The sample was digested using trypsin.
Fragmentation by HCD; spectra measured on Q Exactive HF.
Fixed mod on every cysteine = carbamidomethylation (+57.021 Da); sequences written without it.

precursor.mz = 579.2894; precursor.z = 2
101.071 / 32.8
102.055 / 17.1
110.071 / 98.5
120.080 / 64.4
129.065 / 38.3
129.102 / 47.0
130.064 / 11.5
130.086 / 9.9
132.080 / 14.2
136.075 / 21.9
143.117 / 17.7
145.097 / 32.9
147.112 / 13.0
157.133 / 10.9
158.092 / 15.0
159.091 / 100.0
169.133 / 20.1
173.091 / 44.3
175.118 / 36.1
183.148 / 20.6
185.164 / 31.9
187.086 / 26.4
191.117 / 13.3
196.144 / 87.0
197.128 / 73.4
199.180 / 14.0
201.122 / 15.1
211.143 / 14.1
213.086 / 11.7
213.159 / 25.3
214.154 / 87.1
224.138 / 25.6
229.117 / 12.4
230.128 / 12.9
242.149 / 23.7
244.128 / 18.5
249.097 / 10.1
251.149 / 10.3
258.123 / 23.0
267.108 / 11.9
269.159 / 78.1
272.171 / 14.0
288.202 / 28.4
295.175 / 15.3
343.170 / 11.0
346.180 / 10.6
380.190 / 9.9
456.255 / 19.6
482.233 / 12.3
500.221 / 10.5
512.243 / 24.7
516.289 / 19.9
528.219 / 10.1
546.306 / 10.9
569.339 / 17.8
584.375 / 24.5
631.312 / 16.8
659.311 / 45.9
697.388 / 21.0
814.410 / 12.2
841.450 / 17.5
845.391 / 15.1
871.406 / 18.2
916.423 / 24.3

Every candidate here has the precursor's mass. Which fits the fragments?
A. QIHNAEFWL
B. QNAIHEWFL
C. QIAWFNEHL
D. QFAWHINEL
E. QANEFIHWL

QIAWFNEHL, listed as C. Matching b and y ions: 2 for A, 0 for B, 6 for C, 0 for D and 0 for E.

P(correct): 0.99
Interpreted peaks: 269.159 = y2+; 512.243 = y4+; 659.311 = y5+; 845.391 = y6+; 916.423 = y7+; 242.149 = b2+; 251.149 = y2-H2O+; 380.190 = y3-H2O+; 224.138 = b2-H2O+; 295.175 = b3-H2O+; 482.233 = b4-NH3+; 871.406 = b7-H2O+; 101.071 = a1+; 214.154 = a2+; 528.219 = internal-FNEH; 102.055 = E immonium; 110.071 = H immonium; 120.080 = F immonium; 159.091 = W immonium